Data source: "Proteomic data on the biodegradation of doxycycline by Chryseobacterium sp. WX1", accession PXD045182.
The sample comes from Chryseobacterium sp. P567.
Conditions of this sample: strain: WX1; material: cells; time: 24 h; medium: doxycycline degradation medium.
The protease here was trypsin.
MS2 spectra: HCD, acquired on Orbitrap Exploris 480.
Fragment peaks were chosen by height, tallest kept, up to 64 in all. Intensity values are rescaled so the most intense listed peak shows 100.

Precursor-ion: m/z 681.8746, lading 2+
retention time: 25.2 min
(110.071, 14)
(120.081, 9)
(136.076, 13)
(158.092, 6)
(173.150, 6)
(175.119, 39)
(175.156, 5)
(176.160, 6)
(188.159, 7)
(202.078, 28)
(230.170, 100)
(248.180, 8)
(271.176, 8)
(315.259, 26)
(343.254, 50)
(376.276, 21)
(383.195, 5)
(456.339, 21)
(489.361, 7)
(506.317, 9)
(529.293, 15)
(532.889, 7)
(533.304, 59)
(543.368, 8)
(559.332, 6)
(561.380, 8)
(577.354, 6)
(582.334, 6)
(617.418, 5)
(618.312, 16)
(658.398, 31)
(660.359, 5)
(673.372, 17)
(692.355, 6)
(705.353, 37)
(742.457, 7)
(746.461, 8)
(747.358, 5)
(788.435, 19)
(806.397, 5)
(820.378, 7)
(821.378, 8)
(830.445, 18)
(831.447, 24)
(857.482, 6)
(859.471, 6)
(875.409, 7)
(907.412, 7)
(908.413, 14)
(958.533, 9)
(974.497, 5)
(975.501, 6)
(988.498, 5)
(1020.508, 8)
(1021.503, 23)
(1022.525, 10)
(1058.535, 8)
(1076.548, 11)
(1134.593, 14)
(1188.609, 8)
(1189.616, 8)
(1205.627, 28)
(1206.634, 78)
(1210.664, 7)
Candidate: [TMT6plex]-LLSN[Deamidated]GN[Deamidated]SGTIR
Assignment confidence: 99%
Mods: a TMT 6/10/11-plex tag on the N-terminus, deamidation on N4 and deamidation on N6
Monoisotopic mass: 1361.7353 Da
Bond coverage: 7 of 10
Precursor neutral mass: 1361.735 Da
Peak annotations: cleaved tag 230.17 | y5 533.30 | b1 343.25 | y1 175.12 | y7 705.35 | b4 658.40 | a1 315.26 | b2 456.34 | b6 830.45 | b3 543.37 | y2-NH3 271.18 | y9 907.41 | y8 820.38 | y1-NH3 158.09 | b8 974.50